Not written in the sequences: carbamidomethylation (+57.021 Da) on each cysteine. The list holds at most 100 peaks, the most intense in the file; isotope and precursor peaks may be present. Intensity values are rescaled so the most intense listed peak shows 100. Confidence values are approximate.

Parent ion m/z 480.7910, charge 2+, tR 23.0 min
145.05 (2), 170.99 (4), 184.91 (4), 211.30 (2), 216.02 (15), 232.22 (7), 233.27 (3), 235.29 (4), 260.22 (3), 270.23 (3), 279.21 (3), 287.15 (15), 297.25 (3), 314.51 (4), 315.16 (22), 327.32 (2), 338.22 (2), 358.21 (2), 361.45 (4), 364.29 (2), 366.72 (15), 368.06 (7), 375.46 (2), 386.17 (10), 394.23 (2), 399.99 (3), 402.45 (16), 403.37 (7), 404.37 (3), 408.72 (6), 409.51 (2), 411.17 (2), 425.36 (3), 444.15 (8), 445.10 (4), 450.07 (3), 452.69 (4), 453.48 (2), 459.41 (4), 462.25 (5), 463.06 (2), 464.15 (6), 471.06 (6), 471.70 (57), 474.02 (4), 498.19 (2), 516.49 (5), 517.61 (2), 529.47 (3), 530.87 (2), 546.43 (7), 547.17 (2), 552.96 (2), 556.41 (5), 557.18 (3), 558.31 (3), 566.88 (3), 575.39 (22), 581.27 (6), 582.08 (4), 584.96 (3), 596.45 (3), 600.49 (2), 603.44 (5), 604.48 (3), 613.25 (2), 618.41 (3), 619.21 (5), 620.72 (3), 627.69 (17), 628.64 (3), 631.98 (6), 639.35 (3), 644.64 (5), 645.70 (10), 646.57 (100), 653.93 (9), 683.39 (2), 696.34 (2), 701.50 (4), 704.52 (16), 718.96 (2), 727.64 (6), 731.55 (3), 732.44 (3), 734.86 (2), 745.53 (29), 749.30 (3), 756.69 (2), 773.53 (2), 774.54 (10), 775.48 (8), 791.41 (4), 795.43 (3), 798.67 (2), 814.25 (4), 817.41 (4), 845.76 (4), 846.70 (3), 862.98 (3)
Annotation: 260.22 y2, 575.39 y5, 646.57 y6, 745.53 y7, 145.05 b2, 216.02 b3, 315.16 b4, 386.17 b5, 297.25 b4-H2O, 683.39 b8-H2O, 287.15 a4, 471.70 parent-H2O²⁺
First choice: SGAVATLTIK (0.99)
Modified residues: none | Calculated mass: 959.5651 Da | Precursor error: +2.4 ppm | Protein match: Copper amine oxidase-like N-terminal domain-containing protein (CLNEO_01590, A0A136WHZ4) | Measured neutral mass: 959.567 Da | Order taken from the database: S1-G2, T6-T8, I9-K10

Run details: Species listed for the study: Acetobacterium wieringae and Anaerotignum neopropionicum DSM 3847. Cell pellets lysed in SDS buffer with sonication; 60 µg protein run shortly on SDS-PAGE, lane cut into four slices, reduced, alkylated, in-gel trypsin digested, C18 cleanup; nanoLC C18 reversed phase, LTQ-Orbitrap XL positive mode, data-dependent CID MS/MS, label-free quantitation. Experimental condition: strain: Acetobacterium wieringae strain JM + Anaerotignum neopropionicum DSM 3847; material: cell pellet; treatment: carbon monoxide with 20 mM acetate; medium: basal medium with 1 mM formate, 0.1 g/L yeast extract, 20 mM acetate, CO/N2/CO2 (50:30:20) headspace; time: day 15; extract: SDS lysate, in-gel trypsin digest; fraction: gel slice 1. The peptides result from digestion with trypsin. The method of fragmentation was CID. Fragment tolerance: 0.5 m/z.